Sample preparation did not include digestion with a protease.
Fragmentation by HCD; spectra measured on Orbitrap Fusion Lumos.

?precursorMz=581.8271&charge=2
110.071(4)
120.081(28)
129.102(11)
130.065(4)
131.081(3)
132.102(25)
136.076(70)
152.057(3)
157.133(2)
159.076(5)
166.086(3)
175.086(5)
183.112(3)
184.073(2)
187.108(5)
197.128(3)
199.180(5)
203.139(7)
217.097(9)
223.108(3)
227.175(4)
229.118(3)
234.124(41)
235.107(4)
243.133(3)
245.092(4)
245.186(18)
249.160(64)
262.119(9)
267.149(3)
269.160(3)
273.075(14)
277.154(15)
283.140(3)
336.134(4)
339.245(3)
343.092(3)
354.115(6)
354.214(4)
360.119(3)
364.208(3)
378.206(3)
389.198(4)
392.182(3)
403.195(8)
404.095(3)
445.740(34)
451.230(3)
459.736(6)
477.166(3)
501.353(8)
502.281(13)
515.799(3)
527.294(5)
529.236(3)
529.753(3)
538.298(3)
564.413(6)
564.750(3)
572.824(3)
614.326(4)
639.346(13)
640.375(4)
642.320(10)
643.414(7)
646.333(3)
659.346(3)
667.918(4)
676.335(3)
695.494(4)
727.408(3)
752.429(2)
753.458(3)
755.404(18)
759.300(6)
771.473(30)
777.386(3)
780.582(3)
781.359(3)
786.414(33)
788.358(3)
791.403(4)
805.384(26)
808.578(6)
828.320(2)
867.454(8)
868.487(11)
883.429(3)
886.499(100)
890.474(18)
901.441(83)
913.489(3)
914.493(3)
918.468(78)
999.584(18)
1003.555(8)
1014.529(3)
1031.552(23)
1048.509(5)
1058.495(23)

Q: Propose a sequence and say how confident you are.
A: YLDQRELLL, 99%

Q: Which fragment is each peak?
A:
132.10 → y1
245.19 → y2
643.41 → y5
771.47 → y6
886.50 → y7
999.58 → y8
277.15 → b2
392.18 → b3
676.34 → b5
805.38 → b6
403.20 → b6^2+
918.47 → b7
459.74 → b7^2+
1031.55 → b8
227.18 → y2-18
753.46 → y6-18
868.49 → y7-18
788.36 → b6-17
901.44 → b7-17
1014.53 → b8-17
249.16 → a2
777.39 → a6
890.47 → a7
1003.56 → a8
572.82 → precursor-18^2+
229.12 → int. LD
243.13 → int. EL
527.29 → int. QREL
529.24 → int. DQRE
136.08 → immonium Y